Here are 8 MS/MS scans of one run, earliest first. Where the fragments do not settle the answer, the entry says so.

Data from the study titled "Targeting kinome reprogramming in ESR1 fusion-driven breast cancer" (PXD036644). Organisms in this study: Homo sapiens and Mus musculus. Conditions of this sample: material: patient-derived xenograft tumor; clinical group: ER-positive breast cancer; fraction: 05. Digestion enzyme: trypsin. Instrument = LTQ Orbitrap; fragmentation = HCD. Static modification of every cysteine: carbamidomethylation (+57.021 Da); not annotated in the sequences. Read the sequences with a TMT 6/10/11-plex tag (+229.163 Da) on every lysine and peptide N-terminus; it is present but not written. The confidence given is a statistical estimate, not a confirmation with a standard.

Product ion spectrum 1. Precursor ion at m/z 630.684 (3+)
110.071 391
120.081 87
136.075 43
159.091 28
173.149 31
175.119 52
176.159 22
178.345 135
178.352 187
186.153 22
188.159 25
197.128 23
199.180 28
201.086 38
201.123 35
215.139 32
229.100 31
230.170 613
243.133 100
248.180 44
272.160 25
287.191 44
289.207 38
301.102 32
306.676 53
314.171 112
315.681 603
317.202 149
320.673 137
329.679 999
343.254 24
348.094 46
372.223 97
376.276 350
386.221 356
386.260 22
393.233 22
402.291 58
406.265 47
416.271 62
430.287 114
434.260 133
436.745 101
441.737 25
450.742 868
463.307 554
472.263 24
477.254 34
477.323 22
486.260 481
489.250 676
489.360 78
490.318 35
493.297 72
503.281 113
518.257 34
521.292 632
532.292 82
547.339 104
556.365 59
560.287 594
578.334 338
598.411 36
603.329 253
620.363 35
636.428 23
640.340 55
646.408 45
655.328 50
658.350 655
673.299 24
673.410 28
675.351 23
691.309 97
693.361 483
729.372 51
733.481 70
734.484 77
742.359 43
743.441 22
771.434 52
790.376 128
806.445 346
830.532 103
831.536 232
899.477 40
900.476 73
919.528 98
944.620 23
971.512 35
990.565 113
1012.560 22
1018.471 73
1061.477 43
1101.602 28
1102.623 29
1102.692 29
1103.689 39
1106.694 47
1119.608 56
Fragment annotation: 376.276 y1, 463.307 y2, 578.334 y3, 693.361 y4, 806.445 y5, 919.528 y6, 990.565 y7, 1119.608 y8, 287.191 b1, 434.260 b2, 521.292 b3, 658.350 b4, 329.679 b4(2+), 771.434 b5, 386.221 b5(2+), 900.476 b6, 450.742 b6(2+), 971.512 b7, 486.260 b7(2+), 675.351 y4-18, 1101.602 y8-18, 503.281 b3-18, 640.340 b4-18, 320.673 b4-18(2+), 441.737 b6-18(2+), 477.254 b7-18(2+), 406.265 a2, 493.297 a3, 743.441 a5, 201.086 internal EA, 215.139 internal LE-28, 243.133 internal LE, 314.171 internal LEA, 110.071 imm H, 120.081 imm F, 230.170 cleaved tag
Rank 1: GFSHLEALLDDSK, probability 99%
Stretches of unproven order: none

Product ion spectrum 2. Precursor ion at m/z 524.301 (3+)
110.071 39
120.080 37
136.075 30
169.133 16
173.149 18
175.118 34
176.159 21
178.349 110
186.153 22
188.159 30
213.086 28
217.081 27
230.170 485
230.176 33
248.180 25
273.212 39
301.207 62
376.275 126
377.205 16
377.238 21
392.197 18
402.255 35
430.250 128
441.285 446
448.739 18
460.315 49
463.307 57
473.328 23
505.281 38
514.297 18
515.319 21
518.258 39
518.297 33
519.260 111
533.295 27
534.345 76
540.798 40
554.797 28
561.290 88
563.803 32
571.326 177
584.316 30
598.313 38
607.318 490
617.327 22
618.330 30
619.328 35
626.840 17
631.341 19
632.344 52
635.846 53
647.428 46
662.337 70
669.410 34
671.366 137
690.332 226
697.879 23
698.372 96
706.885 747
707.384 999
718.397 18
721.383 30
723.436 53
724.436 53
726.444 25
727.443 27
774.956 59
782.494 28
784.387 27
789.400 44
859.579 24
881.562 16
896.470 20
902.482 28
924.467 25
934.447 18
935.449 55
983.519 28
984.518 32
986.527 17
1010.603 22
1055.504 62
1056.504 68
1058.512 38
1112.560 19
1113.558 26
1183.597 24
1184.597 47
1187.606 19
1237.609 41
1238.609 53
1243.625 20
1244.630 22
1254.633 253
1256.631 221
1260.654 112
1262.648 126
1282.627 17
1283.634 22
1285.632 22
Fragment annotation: no ion series assigned
Rank 1: no confident match

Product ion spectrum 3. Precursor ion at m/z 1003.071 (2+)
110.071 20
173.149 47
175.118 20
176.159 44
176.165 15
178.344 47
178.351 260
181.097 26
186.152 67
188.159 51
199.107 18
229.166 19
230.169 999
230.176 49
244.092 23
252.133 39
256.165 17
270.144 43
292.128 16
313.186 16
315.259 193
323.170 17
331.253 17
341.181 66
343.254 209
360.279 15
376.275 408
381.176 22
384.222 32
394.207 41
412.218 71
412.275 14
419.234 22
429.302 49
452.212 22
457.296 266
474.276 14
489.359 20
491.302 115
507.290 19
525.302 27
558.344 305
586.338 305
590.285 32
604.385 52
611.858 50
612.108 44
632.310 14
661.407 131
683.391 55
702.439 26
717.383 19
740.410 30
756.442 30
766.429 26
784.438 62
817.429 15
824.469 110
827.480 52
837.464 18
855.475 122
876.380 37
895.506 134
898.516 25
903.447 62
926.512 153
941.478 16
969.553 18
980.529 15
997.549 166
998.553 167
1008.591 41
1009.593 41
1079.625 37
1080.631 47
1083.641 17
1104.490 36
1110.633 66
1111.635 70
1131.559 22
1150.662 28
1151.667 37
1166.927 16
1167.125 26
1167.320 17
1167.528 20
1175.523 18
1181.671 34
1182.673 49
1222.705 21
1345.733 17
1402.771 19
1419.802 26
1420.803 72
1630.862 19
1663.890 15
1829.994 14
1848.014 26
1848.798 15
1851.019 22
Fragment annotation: 376.275 y1, 491.302 y2, 604.385 y3, 661.407 y4, 824.469 y5, 895.506 y6, 1008.591 y7, 1079.625 y8, 1150.662 y9, 1419.802 y12, 343.254 b1, 457.296 b2, 586.338 b3, 683.391 b4, 784.438 b5, 855.475 b6, 926.512 b7, 997.549 b8, 1110.633 b9, 1181.671 b10, 474.276 y2-17, 1402.771 y12-17, 766.429 b5-18, 837.464 b6-18, 980.529 b8-17, 315.259 a1, 429.302 a2, 558.344 a3, 756.442 a5, 827.480 a6, 898.516 a7, 969.553 a8, 181.097 internal PT-18, 199.107 internal PT, 244.092 internal NE, 252.133 internal PTA-18, 256.165 internal AAI, 270.144 internal PTA, 292.128 internal AYG, 341.181 internal PTAA, 412.218 internal PTAAA, 525.302 internal PTAAAI, 230.169 cleaved tag, 998.553 b8+i, 1009.593 y7+i, 1080.631 y8+i, 1111.635 b9+i, 1151.667 y9+i, 1182.673 b10+i
Rank 1: INEPTAAAIAYGLDK, probability 80% or INEPTAAALAYGLDK, probability 20%
Leucine and isoleucine cannot be told apart here.

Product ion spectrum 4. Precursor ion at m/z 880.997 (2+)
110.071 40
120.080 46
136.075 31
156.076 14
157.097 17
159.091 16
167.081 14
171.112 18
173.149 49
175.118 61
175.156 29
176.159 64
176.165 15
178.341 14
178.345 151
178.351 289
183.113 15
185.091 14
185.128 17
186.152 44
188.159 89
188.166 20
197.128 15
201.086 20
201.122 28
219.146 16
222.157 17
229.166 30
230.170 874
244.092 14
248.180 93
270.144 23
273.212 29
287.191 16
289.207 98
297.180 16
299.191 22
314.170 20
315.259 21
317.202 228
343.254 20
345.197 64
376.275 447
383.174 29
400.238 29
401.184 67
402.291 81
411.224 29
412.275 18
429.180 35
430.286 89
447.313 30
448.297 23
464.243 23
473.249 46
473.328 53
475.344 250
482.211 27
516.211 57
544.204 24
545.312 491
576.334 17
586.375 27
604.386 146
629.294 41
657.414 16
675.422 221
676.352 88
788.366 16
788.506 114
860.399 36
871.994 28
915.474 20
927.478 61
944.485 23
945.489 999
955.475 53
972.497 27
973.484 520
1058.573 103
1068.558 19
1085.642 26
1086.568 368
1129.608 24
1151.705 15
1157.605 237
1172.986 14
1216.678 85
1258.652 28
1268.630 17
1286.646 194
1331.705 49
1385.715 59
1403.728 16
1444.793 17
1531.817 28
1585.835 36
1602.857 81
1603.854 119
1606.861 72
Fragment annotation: 376.275 y1, 475.344 y2, 604.386 y3, 675.422 y4, 788.506 y5, 1085.642 y8, 1216.678 y9, 1331.705 y10, 1444.793 y11, 317.202 b1, 430.286 b2, 545.312 b3, 676.352 b4, 860.399 b6, 973.484 b7, 1086.568 b8, 1157.605 b9, 1286.646 b10, 1385.715 b11, 586.375 y3-18, 657.414 y4-18, 412.275 b2-18, 955.475 b7-18, 1068.558 b8-18, 1268.630 b10-18, 289.207 a1, 402.291 a2, 945.489 a7, 1058.573 a8, 1129.608 a9, 1258.652 a10, 871.994 precursor-18(2+), 183.113 internal SI-18, 185.128 internal IA, 201.086 internal AE, 201.122 internal SI, 314.170 internal IAE, 411.224 internal D[-18.0106]SII, 429.180 internal MD[-18.0106]SI, 230.170 cleaved tag
Rank 1: SLDMD[-18.0106]SIIAEVK, probability 75% or SLDMDS[-18.0106]IIAEVK, probability 15%
These differ only in where the modification sits.
Protein's organism: Homo sapiens

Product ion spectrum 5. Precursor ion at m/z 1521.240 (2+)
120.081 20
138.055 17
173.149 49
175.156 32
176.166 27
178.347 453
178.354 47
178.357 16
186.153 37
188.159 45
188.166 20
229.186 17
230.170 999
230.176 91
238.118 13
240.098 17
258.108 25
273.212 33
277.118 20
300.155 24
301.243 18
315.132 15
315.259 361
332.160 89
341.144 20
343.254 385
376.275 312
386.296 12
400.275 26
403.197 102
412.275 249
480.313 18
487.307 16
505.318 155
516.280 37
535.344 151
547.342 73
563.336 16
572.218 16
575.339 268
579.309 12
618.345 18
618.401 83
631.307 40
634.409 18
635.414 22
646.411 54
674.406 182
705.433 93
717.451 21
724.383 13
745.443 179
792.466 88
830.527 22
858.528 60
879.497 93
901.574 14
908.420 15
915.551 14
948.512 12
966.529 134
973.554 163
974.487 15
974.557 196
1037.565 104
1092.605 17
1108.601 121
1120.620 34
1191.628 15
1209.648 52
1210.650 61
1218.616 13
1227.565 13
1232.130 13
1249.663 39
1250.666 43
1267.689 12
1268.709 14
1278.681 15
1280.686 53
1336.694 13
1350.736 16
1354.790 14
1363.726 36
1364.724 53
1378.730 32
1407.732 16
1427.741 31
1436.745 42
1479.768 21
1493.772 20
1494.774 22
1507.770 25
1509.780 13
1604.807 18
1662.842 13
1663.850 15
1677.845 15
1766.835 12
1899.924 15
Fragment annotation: 376.275 y1, 505.318 y2, 618.401 y3, 705.433 y4, 792.466 y5, 879.497 y6, 966.529 y7, 1037.565 y8, 1108.601 y9, 343.254 b1, 487.307 y2-18, 948.512 y7-18, 315.259 a1, 300.155 internal ALD, 120.081 imm F, 230.170 cleaved tag
Rank 1: LCYVALDFEQ[+0.9840]EMAMAASSSSLEK isolated at M+2, probability 65% or LCYVALDFEQEMAMAASSSSLEK isolated at M+3, probability 20%
Deamidation and a 13C precursor both add about 1 Da.
Protein's organism: Homo sapiens

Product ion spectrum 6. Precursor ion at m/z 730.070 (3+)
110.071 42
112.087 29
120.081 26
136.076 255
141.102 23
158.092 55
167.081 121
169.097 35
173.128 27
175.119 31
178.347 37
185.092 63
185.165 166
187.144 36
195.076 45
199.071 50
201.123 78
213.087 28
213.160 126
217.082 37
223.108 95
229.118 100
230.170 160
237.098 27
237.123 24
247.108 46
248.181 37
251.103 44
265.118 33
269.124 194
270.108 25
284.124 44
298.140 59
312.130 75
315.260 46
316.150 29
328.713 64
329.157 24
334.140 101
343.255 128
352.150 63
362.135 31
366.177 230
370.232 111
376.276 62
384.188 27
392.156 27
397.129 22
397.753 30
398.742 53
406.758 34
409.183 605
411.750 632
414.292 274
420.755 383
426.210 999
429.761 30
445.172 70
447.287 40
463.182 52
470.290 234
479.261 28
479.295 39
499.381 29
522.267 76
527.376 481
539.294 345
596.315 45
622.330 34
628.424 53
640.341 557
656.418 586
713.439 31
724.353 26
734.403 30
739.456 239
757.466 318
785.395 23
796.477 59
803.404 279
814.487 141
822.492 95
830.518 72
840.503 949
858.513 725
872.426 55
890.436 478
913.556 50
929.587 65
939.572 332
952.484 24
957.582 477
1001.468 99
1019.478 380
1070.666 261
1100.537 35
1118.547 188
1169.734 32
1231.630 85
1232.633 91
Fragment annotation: 175.119 y1, 329.157 y3, 426.210 y4, 539.294 y5, 640.341 y6, 803.404 y7, 890.436 y8, 1019.478 y9, 1118.547 y10, 1231.630 y11, 343.255 b1, 414.292 b2, 527.376 b3, 656.418 b4, 757.466 b5, 858.513 b6, 957.582 b7, 1070.666 b8, 1169.734 b9, 158.092 y1-17, 312.130 y3-17, 409.183 y4-17, 522.267 y5-17, 622.330 y6-18, 785.395 y7-18, 872.426 y8-18, 1001.468 y9-18, 1100.537 y10-18, 739.456 b5-18, 840.503 b6-18, 939.572 b7-18, 315.260 a1, 499.381 a3, 628.424 a4, 830.518 a6, 929.587 a7, 167.081 internal PD[-18.0106]-28, 173.128 internal TV-28, 185.165 internal VL-28, 195.076 internal PD[-18.0106], 199.071 internal ES-18, 201.123 internal TV, 213.160 internal VL, 217.082 internal ES, 223.108 internal SY-28, 229.118 internal VE, 237.123 internal YT-28, 247.108 internal YT-18, 251.103 internal SY, 265.118 internal YT, 298.140 internal VES-18, 316.150 internal VES, 334.140 internal SYT-18, 352.150 internal SYT, 112.087 imm R-17, 136.076 imm Y, 230.170 cleaved tag, 1232.633 y11+i
Rank 1: LALETTVLVESYTLPD[-18.0106]GR, probability 90%
Protein's organism: Homo sapiens; Stretches of unproven order: D16-G17

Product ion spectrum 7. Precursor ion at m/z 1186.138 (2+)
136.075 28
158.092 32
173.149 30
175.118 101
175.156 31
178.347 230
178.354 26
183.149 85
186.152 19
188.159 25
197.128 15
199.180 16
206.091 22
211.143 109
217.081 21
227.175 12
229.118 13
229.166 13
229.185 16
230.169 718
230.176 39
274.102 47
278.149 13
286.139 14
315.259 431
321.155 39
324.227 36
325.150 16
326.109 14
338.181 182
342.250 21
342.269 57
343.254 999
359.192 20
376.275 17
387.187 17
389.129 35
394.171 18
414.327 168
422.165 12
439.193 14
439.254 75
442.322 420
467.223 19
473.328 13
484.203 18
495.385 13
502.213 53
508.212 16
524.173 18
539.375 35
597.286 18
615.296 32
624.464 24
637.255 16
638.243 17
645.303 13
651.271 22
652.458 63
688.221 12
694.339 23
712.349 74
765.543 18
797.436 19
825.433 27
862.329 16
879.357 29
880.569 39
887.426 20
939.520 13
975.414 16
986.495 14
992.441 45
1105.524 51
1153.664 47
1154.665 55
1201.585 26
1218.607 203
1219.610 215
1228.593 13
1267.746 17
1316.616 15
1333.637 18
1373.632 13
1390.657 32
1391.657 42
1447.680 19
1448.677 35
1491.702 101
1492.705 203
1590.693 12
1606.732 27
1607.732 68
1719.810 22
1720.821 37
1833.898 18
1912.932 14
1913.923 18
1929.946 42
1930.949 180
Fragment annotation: 175.118 y1, 338.181 y2, 467.223 y3, 879.357 y8, 992.441 y9, 1105.524 y10, 1218.607 y11, 1333.637 y12, 1390.657 y13, 1491.702 y14, 1606.732 y15, 1719.810 y16, 1929.946 y18, 343.254 b1, 442.322 b2, 539.375 b3, 652.458 b4, 765.543 b5, 880.569 b6, 1153.664 b9, 158.092 y1-17, 321.155 y2-17, 651.271 y5-17, 862.329 y8-17, 975.414 y9-17, 1201.585 y11-17, 1316.616 y12-17, 1373.632 y13-17, 1912.932 y18-17, 315.259 a1, 414.327 a2, 624.464 a4, 183.149 internal PL-28, 197.128 internal VP, 199.180 internal LL-28, 211.143 internal PL, 217.081 internal DT, 227.175 internal LL, 229.118 internal LD, 274.102 internal DTG, 286.139 internal GDI, 324.227 internal PLL, 325.150 internal ID[-18.0106]GG, 326.109 internal D[-18.0106]GGN, 387.187 internal LDTG, 389.129 internal DTGD, 439.254 internal PLLD, 136.075 imm Y, 230.169 cleaved tag, 1154.665 b9+i, 1219.610 y11+i, 1391.657 y13+i, 1720.821 y16+i, 1913.923 y18-17+i
Rank 1: LVPLLDTGDIIID[-18.0106]GGNSEYR, probability 85%
Stretches of unproven order: D13-S17

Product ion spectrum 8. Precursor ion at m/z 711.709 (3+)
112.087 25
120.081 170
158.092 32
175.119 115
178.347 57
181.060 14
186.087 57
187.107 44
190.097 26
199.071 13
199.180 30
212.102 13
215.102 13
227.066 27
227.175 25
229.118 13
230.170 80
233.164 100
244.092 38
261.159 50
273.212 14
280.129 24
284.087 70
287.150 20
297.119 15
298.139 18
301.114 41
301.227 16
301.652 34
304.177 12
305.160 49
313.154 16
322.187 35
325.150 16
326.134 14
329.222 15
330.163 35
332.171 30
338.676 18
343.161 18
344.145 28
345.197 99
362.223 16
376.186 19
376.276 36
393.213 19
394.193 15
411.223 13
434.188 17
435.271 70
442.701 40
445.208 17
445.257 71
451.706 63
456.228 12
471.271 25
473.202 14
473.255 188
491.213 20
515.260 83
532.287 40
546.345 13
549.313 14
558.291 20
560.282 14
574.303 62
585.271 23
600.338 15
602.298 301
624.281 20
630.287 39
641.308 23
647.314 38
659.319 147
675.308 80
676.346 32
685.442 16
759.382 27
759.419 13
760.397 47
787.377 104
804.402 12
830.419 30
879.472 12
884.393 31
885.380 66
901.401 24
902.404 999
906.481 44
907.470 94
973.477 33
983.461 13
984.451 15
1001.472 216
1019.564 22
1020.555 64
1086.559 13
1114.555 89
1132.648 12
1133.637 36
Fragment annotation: 175.119 y1, 322.187 y2, 435.271 y3, 549.313 y4, 759.419 y6, 906.481 y7, 1019.564 y8, 1132.648 y9, 345.197 b1, 473.255 b2, 602.298 b3, 659.319 b4, 787.377 b5, 902.404 b6, 1001.472 b7, 1114.555 b8, 158.092 y1-17, 304.177 y2-18, 305.160 y2-17, 532.287 y4-17, 456.228 b2-17, 585.271 b3-17, 641.308 b4-18, 884.393 b6-18, 885.380 b6-17, 983.461 b7-18, 984.451 b7-17, 445.257 a2, 574.303 a3, 759.382 a5, 973.477 a7, 1086.559 a8, 186.087 internal GQ, 187.107 internal DV-28, 199.180 internal LL-28, 215.102 internal DV, 227.175 internal LL, 233.164 internal LF-28, 244.092 internal QD, 261.159 internal LF, 301.114 internal GQD, 325.150 internal ID[-18.0106]N, 343.161 internal QDV, 112.087 imm R-17, 120.081 imm F, 230.170 cleaved tag
Rank 1: DQEGQDVLLFID[-18.0106]NIFR, probability 60%